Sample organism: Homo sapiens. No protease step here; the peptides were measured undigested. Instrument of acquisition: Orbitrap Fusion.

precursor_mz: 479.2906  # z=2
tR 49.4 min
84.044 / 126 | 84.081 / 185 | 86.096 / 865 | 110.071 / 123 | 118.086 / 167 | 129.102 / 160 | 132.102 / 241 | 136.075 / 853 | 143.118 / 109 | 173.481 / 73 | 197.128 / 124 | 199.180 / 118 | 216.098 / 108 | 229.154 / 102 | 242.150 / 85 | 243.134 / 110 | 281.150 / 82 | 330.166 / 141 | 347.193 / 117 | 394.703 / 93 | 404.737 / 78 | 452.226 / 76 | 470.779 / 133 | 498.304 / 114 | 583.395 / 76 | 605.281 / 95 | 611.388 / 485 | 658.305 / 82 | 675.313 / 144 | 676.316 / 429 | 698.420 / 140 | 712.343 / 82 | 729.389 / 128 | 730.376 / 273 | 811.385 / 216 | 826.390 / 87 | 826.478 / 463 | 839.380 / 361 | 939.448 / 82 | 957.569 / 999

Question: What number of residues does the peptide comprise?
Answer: 9 residues long.

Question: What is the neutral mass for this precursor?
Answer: 956.567 Da, the result of (m/z minus 1.00728) times 2.

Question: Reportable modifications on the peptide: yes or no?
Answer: No modification to report.

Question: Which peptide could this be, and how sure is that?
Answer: KLAQGISQL (probable) / KSKGPLSQL (outside chance)

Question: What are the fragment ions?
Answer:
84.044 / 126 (Q-17 immonium) | 84.081 / 185 (K-17 immonium) | 86.096 / 865 (L/I immonium) | 110.071 / 123 (unknown) | 118.086 / 167 (unknown) | 129.102 / 160 (unknown) | 132.102 / 241 (y1) | 136.075 / 853 (unknown) | 143.118 / 109 (unknown) | 173.481 / 73 (unknown) | 197.128 / 124 (unknown) | 199.180 / 118 (unknown) | 216.098 / 108 (unknown) | 229.154 / 102 (unknown) | 242.150 / 85 (y2-18) | 243.134 / 110 (y2-17) | 281.150 / 82 (unknown) | 330.166 / 141 (y3-17) | 347.193 / 117 (y3) | 394.703 / 93 (unknown) | 404.737 / 78 (b8-18^2) | 452.226 / 76 (unknown) | 470.779 / 133 (precursor-17^2) | 498.304 / 114 (b5) | 583.395 / 76 (a6) | 605.281 / 95 (unknown) | 611.388 / 485 (b6) | 658.305 / 82 (unknown) | 675.313 / 144 (unknown) | 676.316 / 429 (unknown) | 698.420 / 140 (b7) | 712.343 / 82 (unknown) | 729.389 / 128 (unknown) | 730.376 / 273 (unknown) | 811.385 / 216 (unknown) | 826.390 / 87 (unknown) | 826.478 / 463 (b8) | 839.380 / 361 (unknown) | 939.448 / 82 (unknown) | 957.569 / 999 (precursor)

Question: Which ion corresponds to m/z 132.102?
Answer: Identity of m/z 132.102: y1 - the last residue (L), charge 1+.